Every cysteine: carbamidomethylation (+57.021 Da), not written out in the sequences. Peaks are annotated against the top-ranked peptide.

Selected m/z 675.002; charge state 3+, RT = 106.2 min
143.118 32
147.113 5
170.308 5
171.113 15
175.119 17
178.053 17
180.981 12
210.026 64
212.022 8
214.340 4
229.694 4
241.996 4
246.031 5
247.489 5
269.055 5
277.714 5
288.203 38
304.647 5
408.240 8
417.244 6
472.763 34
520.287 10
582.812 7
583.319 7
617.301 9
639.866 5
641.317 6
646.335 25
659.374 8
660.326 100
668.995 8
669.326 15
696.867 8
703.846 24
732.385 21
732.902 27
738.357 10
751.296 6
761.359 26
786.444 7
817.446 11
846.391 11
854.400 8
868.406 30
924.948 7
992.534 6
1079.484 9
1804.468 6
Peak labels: 175.119 = y1; 288.203 = y2; 417.244 = y3; 659.374 = y5; 408.240 = y6++; 472.763 = y7++; 646.335 = y10++; 703.846 = y11++; 761.359 = y12++; 641.317 = y15+++; 617.301 = b5; 1079.484 = b9; 868.406 = b14++; 924.948 = b15++; 171.113 = a2; 668.995 = precursor-H2O+++; 669.326 = precursor-NH3+++
Best candidate: TPFRN[+0.9840]DFAEERLEELR 0.99
Chemical formula: C88H135N25O30; Matched intensity: 40%; Bond coverage: 10 of 15; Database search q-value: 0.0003; Stretches of unproven order: P2-R4, F7-E9, L12-E13

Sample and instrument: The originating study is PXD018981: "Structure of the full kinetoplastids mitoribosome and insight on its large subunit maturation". Species in the dataset: Leishmania tarentolae and Trypanosoma cruzi cruzi. The protease here was trypsin. The instrument used was Q Exactive.